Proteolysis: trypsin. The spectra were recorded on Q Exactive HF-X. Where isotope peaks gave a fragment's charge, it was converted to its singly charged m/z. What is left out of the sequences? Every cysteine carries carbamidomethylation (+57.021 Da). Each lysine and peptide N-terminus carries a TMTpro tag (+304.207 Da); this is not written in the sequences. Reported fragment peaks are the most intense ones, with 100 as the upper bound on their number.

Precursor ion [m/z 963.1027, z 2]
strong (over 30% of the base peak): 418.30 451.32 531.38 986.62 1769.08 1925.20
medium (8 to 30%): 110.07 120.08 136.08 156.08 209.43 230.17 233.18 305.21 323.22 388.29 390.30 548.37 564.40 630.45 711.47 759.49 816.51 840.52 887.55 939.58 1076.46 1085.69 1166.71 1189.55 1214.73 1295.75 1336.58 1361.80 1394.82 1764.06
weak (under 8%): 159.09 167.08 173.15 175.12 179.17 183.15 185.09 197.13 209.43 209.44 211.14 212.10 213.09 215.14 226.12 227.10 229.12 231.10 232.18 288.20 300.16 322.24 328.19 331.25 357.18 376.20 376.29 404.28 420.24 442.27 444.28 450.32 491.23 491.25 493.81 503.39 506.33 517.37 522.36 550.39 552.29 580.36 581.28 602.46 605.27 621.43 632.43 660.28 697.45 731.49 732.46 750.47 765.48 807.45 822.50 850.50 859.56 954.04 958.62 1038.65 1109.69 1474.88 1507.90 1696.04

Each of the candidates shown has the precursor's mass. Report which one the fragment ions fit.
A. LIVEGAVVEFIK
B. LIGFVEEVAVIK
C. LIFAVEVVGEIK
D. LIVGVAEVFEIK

A

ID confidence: 0.99
Explained peaks: imm(F) = 120.08, internal VE = 229.12, tag ion = 305.21, internal VVE = 328.19, internal VEGA = 357.18, a1 = 390.30, b1 = 418.30, y1 = 451.32, a2 = 503.39, b2 = 531.38, y2 = 564.40, a3 = 602.46, b3 = 630.45, y3 = 711.47, a4 = 731.49, b4 = 759.49, b5 = 816.51, y4-H2O = 822.50, y4 = 840.52, a6 = 859.56, b6 = 887.55, y5 = 939.58, a7 = 958.62, b7 = 986.62, y6 = 1038.65, b8 = 1085.69, y7 = 1109.69, y8 = 1166.71, b9 = 1214.73, y9 = 1295.75, b10 = 1361.80, y10 = 1394.82, b11 = 1474.88, y11 = 1507.90, precursor = 1925.20